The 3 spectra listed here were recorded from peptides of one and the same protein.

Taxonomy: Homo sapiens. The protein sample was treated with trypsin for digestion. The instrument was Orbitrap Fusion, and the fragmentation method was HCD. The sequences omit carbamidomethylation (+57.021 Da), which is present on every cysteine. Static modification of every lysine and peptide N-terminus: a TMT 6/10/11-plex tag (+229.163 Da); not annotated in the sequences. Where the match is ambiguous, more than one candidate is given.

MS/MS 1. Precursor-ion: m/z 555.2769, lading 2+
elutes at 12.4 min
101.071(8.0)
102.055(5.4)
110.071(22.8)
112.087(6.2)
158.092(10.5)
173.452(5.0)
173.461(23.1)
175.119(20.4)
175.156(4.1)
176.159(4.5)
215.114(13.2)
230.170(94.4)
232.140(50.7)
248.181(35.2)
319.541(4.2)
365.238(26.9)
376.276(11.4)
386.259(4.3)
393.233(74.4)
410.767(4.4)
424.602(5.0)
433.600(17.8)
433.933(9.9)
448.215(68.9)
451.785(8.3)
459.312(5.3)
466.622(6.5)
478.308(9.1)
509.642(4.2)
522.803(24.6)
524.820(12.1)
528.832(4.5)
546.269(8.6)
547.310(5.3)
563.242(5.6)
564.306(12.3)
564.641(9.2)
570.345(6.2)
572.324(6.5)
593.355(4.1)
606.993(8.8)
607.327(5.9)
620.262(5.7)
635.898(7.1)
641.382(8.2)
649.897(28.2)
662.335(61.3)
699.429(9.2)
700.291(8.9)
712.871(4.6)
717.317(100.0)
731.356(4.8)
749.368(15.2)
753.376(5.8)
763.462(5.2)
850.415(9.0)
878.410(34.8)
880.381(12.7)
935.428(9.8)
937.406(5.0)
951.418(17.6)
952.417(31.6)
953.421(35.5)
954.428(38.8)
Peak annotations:
- y7, 717.317
- intact tag, 230.170
- b1, 393.233
- y4, 448.215
- b4, 662.335
- y2, 232.140
- b6, 878.410
- a1, 365.238
- y1, 175.119
- b5, 749.368
- y2-NH3, 215.114
- y1-NH3, 158.092
- b7, 935.428
- a6, 850.415
- y7-NH3, 700.291
- parent-H2O++, 546.269
- immonium R-NH3, 112.087
- y6, 620.262
- y5, 563.242
- immonium E, 102.055
- b3, 547.310
- b5-H2O, 731.356
Best hit: YPGDSEGR [0.99]

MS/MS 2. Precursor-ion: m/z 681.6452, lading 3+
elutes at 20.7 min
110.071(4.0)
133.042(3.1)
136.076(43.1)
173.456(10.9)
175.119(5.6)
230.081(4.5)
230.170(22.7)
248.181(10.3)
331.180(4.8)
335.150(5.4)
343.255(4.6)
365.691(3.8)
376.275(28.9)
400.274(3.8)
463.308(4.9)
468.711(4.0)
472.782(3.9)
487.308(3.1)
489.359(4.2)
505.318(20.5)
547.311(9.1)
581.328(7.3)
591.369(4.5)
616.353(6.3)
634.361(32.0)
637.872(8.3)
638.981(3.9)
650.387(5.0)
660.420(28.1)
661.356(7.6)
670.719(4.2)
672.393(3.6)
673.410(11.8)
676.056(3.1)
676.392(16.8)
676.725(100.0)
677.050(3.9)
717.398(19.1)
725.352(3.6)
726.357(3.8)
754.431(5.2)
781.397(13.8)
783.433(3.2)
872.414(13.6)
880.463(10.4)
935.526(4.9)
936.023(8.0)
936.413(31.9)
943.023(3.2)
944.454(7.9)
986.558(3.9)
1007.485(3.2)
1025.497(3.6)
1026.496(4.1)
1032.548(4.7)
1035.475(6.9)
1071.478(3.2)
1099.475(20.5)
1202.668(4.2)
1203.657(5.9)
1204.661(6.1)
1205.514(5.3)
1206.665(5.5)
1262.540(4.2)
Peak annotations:
- immonium Y, 136.076
- y3, 634.361
- b6, 936.413
- y1, 376.275
- intact tag, 230.170
- y2, 505.318
- b7, 1099.475
- y4-CH4SO, 717.398
- y4, 781.397
- b6-CH4SO, 872.414
- y5-CH4SO, 880.463
- b3, 547.311
- y5, 944.454
- b4, 661.356
- b7-CH4SO, 1035.475
- y3-H2O, 616.353
- y7-NH3, 1205.514
- b1, 343.255
- b8, 1262.540
- b2, 400.274
- a7, 1071.478
- immonium C(cam), 133.042
- y2-H2O, 487.308
Best hit: IGM(+15.99)NCDYYM(+15.99)EEK [0.99]

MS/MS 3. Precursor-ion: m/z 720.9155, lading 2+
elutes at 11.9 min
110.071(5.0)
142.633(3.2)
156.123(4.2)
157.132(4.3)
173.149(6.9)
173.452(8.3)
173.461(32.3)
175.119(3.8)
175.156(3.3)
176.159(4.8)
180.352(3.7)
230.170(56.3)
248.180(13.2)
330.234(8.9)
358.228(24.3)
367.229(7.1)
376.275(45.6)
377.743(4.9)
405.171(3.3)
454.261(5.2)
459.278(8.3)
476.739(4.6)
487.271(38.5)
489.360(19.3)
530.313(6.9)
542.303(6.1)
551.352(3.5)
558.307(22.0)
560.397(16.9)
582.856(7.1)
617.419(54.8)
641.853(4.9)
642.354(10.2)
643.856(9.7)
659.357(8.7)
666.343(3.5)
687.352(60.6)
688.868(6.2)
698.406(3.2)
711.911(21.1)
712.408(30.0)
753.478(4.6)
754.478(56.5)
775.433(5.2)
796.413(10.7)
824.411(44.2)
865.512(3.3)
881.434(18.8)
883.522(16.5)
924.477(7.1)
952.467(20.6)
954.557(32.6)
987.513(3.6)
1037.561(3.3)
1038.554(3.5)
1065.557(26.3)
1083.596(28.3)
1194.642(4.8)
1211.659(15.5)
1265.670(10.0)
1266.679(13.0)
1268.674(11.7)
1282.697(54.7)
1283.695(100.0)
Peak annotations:
- b4, 687.352
- y5, 754.478
- intact tag, 230.170
- y4, 617.419
- y1, 376.275
- b5, 824.411
- b2, 487.271
- y7, 954.557
- parent-NH3++, 712.408
- y8, 1083.596
- b8, 1065.557
- b1, 358.228
- b3, 558.307
- parent-H2O++, 711.911
- b7, 952.467
- y2, 489.360
- b6, 881.434
- y3, 560.397
- y6, 883.522
- a5, 796.413
- a1, 330.234
- a4, 659.357
- a2, 459.278
- a7, 924.477
- a3, 530.313
- y8++, 542.303
- immonium H, 110.071
- y5++, 377.743
- b7++, 476.739
- y6-H2O, 865.512
- a8, 1037.561
Best hit: QEAEHGALK [0.99]

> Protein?
T-complex protein 11 homolog (TCP11, Q8WWU5).

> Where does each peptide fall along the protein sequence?
YPGDSEGR (12-19), IGMNCDYYMEEK (62-73), QEAEHGALK (147-155).

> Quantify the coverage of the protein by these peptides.
Covered residues: 29/503 (6%).